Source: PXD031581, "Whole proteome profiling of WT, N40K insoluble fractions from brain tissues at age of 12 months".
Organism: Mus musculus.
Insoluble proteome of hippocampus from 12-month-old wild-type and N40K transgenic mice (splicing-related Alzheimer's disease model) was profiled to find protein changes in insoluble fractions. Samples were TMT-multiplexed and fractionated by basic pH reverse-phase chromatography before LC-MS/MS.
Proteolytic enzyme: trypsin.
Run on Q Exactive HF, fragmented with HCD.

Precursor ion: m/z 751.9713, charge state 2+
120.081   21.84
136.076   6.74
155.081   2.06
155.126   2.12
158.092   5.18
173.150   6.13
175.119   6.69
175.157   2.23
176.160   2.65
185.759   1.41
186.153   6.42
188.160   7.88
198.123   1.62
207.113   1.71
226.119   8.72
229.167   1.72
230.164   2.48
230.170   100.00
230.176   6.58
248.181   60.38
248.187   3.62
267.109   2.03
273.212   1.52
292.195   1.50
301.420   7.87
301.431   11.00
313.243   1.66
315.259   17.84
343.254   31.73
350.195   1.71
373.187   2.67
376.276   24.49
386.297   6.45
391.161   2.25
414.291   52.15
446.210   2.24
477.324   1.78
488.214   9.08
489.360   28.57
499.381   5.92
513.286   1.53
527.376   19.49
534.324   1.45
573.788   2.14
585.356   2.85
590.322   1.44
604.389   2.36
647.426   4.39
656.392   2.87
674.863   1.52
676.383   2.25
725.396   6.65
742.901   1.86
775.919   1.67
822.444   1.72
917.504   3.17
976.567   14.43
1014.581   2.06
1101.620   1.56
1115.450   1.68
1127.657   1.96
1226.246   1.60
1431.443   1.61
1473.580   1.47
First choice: [TMT6plex]-IALPQFDIK[TMT6plex] 0.98
Mass error: +0.4 ppm | Explained intensity: 64% | Observed mass: 1501.928 Da | Order taken from the database: P4-F6
Ions assigned: 120.08 (imm F); 198.12 (int. PQ-CO); 226.12 (int. PQ); 230.17 (whole tag); 315.26 (a1); 343.25 (b1); 373.19 (int. PQF); 376.28 (y1); 386.30 (a2); 391.16 (int. QFD); 414.29 (b2); 488.21 (int. PQFD); 489.36 (y2); 499.38 (a3); 527.38 (b3); 604.39 (y3); 976.57 (y6); 1014.58 (b7); 1127.66 (b8)